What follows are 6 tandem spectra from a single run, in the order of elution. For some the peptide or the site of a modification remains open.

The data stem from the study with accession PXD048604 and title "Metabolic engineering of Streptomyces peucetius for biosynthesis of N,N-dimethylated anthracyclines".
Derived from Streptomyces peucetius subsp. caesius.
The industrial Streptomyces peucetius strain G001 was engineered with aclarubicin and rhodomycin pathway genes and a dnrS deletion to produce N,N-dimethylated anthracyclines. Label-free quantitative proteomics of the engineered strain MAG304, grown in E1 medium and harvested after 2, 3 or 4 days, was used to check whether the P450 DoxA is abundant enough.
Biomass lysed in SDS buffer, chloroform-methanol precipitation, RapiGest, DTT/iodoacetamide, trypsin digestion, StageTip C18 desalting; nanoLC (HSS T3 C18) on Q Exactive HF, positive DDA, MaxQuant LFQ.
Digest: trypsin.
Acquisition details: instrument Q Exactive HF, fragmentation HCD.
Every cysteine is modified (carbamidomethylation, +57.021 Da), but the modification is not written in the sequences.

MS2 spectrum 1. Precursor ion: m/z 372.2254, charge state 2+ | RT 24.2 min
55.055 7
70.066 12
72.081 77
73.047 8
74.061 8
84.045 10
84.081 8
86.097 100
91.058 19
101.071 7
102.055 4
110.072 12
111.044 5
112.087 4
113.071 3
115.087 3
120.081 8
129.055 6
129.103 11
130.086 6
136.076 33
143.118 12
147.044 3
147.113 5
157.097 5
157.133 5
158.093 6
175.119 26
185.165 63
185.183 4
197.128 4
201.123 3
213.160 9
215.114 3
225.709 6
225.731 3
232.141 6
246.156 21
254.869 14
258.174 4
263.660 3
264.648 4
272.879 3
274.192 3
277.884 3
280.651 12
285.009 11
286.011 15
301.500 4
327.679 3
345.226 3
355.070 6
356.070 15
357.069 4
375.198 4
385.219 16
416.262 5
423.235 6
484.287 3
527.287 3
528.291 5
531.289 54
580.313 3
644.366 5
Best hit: VLDAVAR
Estimated probability: 90%
Annotated peaks:
86.097  Imm-L/I
72.081  Imm-V
185.165  a2
531.289  y5
175.119  y1
246.156  y2
213.160  b2
158.093  y1-NH3
416.262  y4
112.087  Imm-R-NH3
345.226  y3

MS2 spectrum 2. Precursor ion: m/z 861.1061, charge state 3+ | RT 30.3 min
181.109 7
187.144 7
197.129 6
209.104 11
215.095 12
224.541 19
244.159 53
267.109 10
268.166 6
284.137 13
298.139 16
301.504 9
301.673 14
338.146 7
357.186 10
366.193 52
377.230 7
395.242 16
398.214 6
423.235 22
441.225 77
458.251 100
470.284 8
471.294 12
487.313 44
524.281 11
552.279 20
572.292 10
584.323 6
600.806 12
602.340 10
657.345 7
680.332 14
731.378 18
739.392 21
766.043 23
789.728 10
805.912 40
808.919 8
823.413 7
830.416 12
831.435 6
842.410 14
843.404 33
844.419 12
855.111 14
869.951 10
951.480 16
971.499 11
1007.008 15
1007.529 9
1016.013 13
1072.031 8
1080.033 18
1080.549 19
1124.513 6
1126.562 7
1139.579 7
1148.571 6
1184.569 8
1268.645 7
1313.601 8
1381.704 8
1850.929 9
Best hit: unidentified

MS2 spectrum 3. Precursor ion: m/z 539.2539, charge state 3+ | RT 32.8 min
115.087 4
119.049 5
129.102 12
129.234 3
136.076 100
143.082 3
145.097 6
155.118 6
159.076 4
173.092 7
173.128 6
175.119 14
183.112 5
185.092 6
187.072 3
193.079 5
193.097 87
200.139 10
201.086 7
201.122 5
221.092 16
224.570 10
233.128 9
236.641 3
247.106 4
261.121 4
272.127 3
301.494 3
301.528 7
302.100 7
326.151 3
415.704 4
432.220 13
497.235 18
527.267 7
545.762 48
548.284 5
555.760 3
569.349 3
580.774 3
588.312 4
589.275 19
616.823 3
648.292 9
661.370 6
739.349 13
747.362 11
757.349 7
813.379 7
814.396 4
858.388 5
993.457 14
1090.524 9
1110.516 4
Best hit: unidentified

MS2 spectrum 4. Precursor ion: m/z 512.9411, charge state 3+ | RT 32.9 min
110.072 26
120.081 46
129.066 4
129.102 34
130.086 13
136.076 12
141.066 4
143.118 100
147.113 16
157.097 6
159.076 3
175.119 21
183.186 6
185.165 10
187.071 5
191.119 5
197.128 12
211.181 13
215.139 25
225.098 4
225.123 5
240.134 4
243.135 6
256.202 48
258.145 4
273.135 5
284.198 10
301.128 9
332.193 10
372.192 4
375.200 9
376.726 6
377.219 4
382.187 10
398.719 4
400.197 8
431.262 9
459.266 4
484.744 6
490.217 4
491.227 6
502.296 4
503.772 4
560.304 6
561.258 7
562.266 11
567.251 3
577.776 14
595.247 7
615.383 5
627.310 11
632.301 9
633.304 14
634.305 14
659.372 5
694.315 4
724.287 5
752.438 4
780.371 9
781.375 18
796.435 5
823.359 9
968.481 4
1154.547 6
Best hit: no peptide assigned

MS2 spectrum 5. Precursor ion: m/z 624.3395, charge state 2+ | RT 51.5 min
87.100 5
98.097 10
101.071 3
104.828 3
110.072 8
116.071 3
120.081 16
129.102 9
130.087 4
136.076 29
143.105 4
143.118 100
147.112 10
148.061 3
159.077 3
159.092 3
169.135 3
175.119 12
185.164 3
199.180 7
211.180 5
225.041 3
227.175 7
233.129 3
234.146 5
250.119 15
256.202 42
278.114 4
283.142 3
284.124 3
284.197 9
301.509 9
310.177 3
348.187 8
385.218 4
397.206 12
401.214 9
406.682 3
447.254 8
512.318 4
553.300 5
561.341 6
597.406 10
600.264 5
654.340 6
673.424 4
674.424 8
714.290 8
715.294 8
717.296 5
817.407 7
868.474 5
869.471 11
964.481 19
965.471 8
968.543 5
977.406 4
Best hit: unassigned

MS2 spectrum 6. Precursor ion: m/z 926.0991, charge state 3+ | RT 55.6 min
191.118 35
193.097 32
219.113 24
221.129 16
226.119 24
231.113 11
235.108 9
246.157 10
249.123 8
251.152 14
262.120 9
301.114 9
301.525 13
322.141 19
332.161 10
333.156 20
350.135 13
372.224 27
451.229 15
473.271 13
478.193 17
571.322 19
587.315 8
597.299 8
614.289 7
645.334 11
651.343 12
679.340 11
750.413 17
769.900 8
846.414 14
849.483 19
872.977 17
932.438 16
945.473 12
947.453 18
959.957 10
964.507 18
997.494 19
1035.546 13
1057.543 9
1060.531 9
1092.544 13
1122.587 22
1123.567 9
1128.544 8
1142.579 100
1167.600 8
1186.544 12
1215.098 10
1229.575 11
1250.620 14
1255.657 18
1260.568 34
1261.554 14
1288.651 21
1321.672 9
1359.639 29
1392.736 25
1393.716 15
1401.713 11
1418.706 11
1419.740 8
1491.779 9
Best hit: FTTSYEEAADFGDIHFVCVNTPQK
Estimated probability: 90%
Annotated peaks:
372.224  y3
221.129  a2
846.414  y7
1092.544  y9
473.271  y4
945.473  y8
231.113  b2-H2O
332.161  b3-H2O
959.957  y17^2
249.123  b2
587.315  y5